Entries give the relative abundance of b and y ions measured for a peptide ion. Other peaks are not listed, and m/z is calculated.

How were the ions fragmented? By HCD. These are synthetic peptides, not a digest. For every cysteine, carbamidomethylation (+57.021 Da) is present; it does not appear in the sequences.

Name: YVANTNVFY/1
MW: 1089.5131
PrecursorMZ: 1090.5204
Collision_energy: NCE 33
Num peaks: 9
182.0812 2 y1
263.1390 100 b2
329.1496 39 y2
334.1761 38 b3
448.2191 34 b4
549.2667 40 b5
663.3097 42 b6
762.3781 42 b7
909.4465 6 b8

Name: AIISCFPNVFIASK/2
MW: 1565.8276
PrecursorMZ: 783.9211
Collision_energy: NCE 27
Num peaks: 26
147.1128 3 y1
185.1284 66 b2
234.1448 11 y2
298.2125 28 b3
305.1819 26 y3
385.2445 14 b4
418.2660 12 y4
438.2529 2 y8^2+
511.7871 4 y9^2+
545.2752 5 b5
565.3344 17 y5
591.8024 11 y10^2+
635.3184 7 y11^2+
691.8605 13 y12^2+
692.3436 13 b6
778.4457 4 y7
875.4985 100 y8
903.4393 1 b8
1002.5077 3 b9
1022.5670 45 y9
1149.5762 2 b10
1182.5975 28 y10
1262.6602 1 b11
1269.6296 67 y11
1333.6973 1 b12
1382.7137 14 y12

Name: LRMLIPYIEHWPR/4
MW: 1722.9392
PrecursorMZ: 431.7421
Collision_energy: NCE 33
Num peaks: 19
175.1190 18 y1
201.1201 10 b3^2+
270.1924 21 b2
272.1717 24 y2
298.1586 11 y4^2+
362.6799 2 y5^2+
362.7306 1 b6^2+
366.5224 12 y8^3+
401.2329 27 b3
419.2219 10 y6^2+
458.2510 20 y3
500.7536 21 y7^2+
514.3170 100 b4
549.2800 42 y8^2+
595.3099 29 y4
627.4011 15 b5
724.3525 30 y5
837.4366 36 y6
1000.4999 18 y7

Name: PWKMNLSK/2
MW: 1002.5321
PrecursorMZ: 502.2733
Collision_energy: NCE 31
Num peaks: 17
147.1128 17 y1
234.1448 21 y2
284.1393 48 b2
329.1625 1 b5^2+
347.2289 5 y3
360.7073 1 y6^2+
385.7045 1 b6^2+
412.2343 5 b3
453.7469 22 y7^2+
461.2718 13 y4
543.2748 3 b4
592.3123 47 y5
657.3177 4 b5
720.4073 100 y6
770.4018 6 b6
857.4338 5 b7
906.4866 58 y7

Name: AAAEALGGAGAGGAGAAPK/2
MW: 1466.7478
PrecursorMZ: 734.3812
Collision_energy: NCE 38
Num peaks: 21
143.0815 63 b2
147.1128 16 y1
214.1186 70 b3
244.1656 97 y2
315.2027 38 y3
343.1612 79 b4
386.2398 5 y4
414.1983 37 b5
443.2613 32 y5
527.2824 4 b6
571.3198 14 y7
628.3413 38 y8
641.3253 13 b8
699.3784 14 y9
712.3624 4 b9
756.3999 44 y10
827.4370 20 y11
884.4584 32 y12
941.4799 100 y13
1054.5640 31 y14
1125.6011 16 y15

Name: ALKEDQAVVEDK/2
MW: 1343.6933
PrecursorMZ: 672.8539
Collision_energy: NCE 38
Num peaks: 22
147.1128 44 y1
185.1284 11 b2
262.1397 100 y2
313.2234 4 b3
378.6980 2 b7^2+
391.1823 41 y3
442.2660 20 b4
490.2508 70 y4
557.2930 8 b5
580.7933 22 y10^2+
589.3192 23 y5
637.3353 2 y11^2+
660.3563 21 y6
685.3515 7 b6
756.3887 13 b7
788.4149 11 y7
855.4570 7 b8
903.4418 25 y8
954.5255 1 b9
1032.4844 32 y9
1160.5793 11 y10
1198.5950 1 b11

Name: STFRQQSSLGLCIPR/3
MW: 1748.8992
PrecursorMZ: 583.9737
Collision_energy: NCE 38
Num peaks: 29
175.1190 13 y1
189.0870 13 b2
272.1717 31 y2
273.1469 3 y4^2+
310.6612 1 b5^2+
329.6889 2 y5^2+
374.6905 3 b6^2+
385.2558 13 y3
414.7416 1 y7^2+
418.2065 2 b7^2+
492.2565 8 b4
545.2864 57 y4
620.3151 8 b5
658.3705 18 y5
707.8828 3 y12^2+
715.3920 100 y6
748.3737 10 b6
781.4170 16 y13^2+
828.4760 20 y7
831.9409 1 y14^2+
835.4057 5 b7
915.5081 12 y8
922.4377 16 b8
1002.5401 6 y9
1035.5217 2 b9
1092.5432 9 b10
1130.5986 1 y10
1205.6273 1 b11
1258.6572 1 y11